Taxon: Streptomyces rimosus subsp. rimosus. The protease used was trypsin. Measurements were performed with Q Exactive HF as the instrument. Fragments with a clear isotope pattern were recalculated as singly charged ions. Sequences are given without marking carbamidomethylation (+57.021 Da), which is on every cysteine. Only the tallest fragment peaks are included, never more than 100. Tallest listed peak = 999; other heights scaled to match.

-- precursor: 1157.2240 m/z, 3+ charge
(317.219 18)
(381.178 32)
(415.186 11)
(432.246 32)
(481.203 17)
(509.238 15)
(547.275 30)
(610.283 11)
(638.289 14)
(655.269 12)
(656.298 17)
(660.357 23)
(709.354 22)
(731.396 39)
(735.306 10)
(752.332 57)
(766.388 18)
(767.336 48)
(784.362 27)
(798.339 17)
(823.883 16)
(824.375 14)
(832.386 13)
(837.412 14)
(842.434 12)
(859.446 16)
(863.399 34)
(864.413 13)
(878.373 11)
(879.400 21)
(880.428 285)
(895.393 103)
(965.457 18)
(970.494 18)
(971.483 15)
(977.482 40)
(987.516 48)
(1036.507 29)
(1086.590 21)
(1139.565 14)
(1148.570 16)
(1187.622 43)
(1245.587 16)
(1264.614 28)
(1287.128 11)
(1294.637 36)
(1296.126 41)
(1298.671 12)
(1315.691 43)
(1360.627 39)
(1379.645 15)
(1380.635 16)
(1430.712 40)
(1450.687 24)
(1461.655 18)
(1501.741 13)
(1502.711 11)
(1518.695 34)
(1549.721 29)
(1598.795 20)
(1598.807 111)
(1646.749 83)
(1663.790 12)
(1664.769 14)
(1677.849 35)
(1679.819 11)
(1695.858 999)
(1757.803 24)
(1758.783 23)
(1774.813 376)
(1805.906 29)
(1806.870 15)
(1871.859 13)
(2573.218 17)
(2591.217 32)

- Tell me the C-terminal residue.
  K = lysine.

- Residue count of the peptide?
  The peptide is 35 residues long.

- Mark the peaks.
  317.219 [y3 +AVK], 432.246 [y4 +D], 547.275 [y5 +D], 660.357 [y6 +L], 731.396 [y7 +A], 859.446 [y8 +Q], 987.516 [y9 +Q], 1086.590 [y10 +V], 1187.622 [y11 +T], 1315.691 [y12 +Q], 1430.712 [y13 +D], 1501.741 [y14 +A], 1598.807 [y15 +P], 1695.858 [y16 +P], 766.388 [b8], 880.428 [b9 +N], 977.482 [b10 +P], 1245.587 [b14], 1360.627 [b15 +D], 1461.655 [b16 +T], 1518.695 [b17 +G], 1646.749 [b18 +Q], 823.883 [b18^2], 1774.813 [b19 +Q], 1871.859 [b20 +P], 842.434 [y8-NH3], 970.494 [y9-NH3], 1298.671 [y12-NH3], 1677.849 [y16-H2O], 1805.906 [y17-H2O], 1806.870 [y17-NH3], 2573.218 [y26-NH3], 1287.128 [y26-NH3^2], 863.399 [b9-NH3], 1757.803 [b19-NH3], 879.400 [b19-NH3^2], 381.178 [PPAD internal], 415.186 [ALDD internal], 481.203 [PPGGGD internal], 509.238 [PPADQ internal], 610.283 [PPADQT internal]

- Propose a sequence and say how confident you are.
  - KPPGSGNQNPPGGGDTGQQPPADQTVQQALDDAVK, 0.99

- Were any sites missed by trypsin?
  None.